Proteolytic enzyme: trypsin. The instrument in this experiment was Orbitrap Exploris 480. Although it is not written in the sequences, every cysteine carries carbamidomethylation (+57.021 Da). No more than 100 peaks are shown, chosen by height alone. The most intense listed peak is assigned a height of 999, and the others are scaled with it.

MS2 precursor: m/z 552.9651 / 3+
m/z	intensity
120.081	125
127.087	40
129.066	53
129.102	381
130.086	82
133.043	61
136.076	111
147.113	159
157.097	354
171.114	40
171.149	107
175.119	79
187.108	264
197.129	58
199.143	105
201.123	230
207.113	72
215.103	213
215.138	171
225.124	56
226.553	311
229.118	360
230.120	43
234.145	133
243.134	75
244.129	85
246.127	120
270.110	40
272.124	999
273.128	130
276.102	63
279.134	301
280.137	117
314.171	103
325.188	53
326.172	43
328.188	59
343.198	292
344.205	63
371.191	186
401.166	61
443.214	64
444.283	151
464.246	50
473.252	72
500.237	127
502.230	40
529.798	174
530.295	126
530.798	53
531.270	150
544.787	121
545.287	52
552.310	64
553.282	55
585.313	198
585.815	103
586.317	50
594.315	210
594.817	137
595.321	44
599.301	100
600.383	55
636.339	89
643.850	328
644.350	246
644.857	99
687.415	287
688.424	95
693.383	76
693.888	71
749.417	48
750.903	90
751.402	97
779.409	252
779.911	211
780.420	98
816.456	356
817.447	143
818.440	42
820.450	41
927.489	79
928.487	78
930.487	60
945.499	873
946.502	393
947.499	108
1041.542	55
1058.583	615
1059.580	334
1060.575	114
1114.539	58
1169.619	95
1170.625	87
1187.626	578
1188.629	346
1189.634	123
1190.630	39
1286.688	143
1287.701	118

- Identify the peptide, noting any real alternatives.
  VGDVVEIEESRPLSK (99%)

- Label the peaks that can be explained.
  147.113 -> y1; 234.145 -> y2; 444.283 -> y4; 600.383 -> y5; 687.415 -> y6; 816.456 -> y7; 945.499 -> y8; 473.252 -> y8 2+; 1058.583 -> y9; 529.798 -> y9 2+; 1187.626 -> y10; 594.315 -> y10 2+; 1286.688 -> y11; 643.850 -> y11 2+; 693.383 -> y12 2+; 750.903 -> y13 2+; 779.409 -> y14 2+; 157.097 -> b2; 272.124 -> b3; 371.191 -> b4; 599.301 -> b6; 130.086 -> y1-NH3; 927.489 -> y8-H2O; 464.246 -> y8-H2O 2+; 1169.619 -> y10-H2O; 585.313 -> y10-H2O 2+; 129.102 -> a2; 244.129 -> a3; 343.198 -> a4; 171.149 -> int(VV-CO); 187.108 -> int(DV-CO); 199.143 -> int(VV); 201.123 -> int(LS); 215.103 -> int(DV); 215.138 -> int(EI-CO); 225.124 -> int(EI-H2O); 229.118 -> int(VE); 243.134 -> int(EI); 314.171 -> int(DVV); 328.188 -> int(VVE); 443.214 -> int(DVVE); 230.120 -> int(VE) 13C; 273.128 -> b3 13C; 530.295 -> y9 2+ 13C; 530.798 -> y9 2+ 13C2; 585.815 -> y10-H2O 2+ 13C; 586.317 -> y10-H2O 2+ 13C2; 594.817 -> y10 2+ 13C; 595.321 -> y10 2+ 13C2; 644.350 -> y11 2+ 13C; 644.857 -> y11 2+ 13C2; 688.424 -> y6 13C; 693.888 -> y12 2+ 13C; 751.402 -> y13 2+ 13C; 779.911 -> y14 2+ 13C; 928.487 -> y8-H2O 13C; 946.502 -> y8 13C; 947.499 -> y8 13C2; 1059.580 -> y9 13C; 1060.575 -> y9 13C2; 1170.625 -> y10-H2O 13C; 1188.629 -> y10 13C; 1189.634 -> y10 13C2; 1190.630 -> y10 13C3; 1287.701 -> y11 13C

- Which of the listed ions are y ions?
  y1, y2, y4, y5, y6, y7, y8, y9, y10, y11, y12, y13 and y14.

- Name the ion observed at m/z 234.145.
  m/z 234.145 corresponds to y2, i.e. the last 2 residues (SK), charge 1+.

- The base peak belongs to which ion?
  At m/z 272.124: b3, corresponding to the first 3 residues (VGD), charge 1+.